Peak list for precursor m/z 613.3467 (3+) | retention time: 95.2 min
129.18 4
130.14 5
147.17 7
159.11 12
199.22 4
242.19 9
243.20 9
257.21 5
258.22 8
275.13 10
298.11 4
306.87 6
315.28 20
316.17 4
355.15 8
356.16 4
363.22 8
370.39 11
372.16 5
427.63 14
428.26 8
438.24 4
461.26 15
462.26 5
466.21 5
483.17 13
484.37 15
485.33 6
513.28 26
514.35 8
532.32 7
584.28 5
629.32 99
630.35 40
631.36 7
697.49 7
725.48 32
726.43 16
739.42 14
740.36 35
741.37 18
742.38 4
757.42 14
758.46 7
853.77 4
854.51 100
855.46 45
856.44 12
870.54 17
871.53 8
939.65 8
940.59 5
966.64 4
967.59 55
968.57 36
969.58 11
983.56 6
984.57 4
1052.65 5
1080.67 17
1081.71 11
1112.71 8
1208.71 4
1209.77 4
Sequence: RLNEVIELLQPAWQK at M+1 90%
Mods: none
Formula: C84H137N23O23
Explained intensity: 83%
Backbone bonds with an ion: 11 of 14
Precursor neutral mass: 1837.018 Da (M+1 peak)
Order taken from the database: R1-E4
Ions assigned:
ion	m/z
y1-NH3+	130.14
y1+	147.17
Imm-W	159.11
a2+	242.19
y2-NH3+	258.22
y2+	275.13
b5++	306.87
y5++	315.28
b6++	363.22
b7++	427.63
y3+	461.26
y3+ isotope	462.26
b8++	484.37
b4+	513.28
y4+	532.32
y5+	629.32
y5+ isotope	630.35
a6+	697.49
b6+	725.48
b6+ isotope	726.43
y6-H2O+	739.42
y6-NH3+	740.36
y6-NH3+ isotope	741.37
y6+	757.42
y6+ isotope	758.46
b7+	854.51
b7+ isotope	855.46
y7+	870.54
y7+ isotope	871.53
y8-NH3+	966.64
b8+	967.59
b8+ isotope	968.57
y8+	983.56
y8+ isotope	984.57
b9+	1080.67
b9+ isotope	1081.71
y9+	1112.71
b10+	1208.71
b10+ isotope	1209.77

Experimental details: Digested with trypsin. MS instrument: Orbitrap Fusion | fragmentation: HCD. Fragment masses are of low resolution, good to about 0.5 m/z.